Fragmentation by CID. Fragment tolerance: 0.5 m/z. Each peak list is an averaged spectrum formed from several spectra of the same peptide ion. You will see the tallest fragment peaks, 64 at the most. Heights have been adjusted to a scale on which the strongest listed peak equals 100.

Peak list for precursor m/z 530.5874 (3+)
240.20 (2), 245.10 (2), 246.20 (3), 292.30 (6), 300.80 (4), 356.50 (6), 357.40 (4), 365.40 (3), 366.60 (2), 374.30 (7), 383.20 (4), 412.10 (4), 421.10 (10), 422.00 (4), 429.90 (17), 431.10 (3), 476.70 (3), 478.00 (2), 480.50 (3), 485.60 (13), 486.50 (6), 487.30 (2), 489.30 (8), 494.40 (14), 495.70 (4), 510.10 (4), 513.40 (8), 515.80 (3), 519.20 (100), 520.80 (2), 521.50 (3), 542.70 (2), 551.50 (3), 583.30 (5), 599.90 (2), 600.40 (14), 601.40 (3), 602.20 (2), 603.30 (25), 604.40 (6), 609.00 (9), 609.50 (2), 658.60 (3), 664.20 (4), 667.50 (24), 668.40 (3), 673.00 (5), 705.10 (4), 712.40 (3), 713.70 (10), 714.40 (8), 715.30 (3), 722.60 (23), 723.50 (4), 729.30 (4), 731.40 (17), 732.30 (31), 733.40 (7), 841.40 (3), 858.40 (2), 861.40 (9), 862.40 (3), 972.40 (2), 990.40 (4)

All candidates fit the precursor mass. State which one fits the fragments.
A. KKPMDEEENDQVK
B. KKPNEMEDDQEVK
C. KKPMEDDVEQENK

Select A (KKPMDEEENDQVK). Looking at matched b and y ions, we get 25 for A, 9 for B and 9 for C.

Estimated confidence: 99%
Assigned peaks: 240.20 -> b2-NH3, 246.20 -> y2, 365.40 -> b6^2, 374.30 -> y3, 429.90 -> b7^2, 485.60 -> b8-H2O^2 or b8-NH3^2, 489.30 -> y4, 494.40 -> b8^2, 583.30 -> b5-NH3, 600.40 -> b5, 601.40 -> b5 isotope, 603.30 -> y5, 604.40 -> y5 isotope, 609.00 -> b10^2, 667.50 -> y11^2, 673.00 -> b11^2, 712.40 -> b6-NH3, 714.40 -> y6-H2O, 715.30 -> y6-H2O isotope, 722.60 -> b12^2 or y12-H2O^2, 729.30 -> b6, 731.40 -> y12^2, 732.30 -> y6, 733.40 -> y6 isotope, 858.40 -> b7, 861.40 -> y7, 862.40 -> y7 isotope, 990.40 -> y8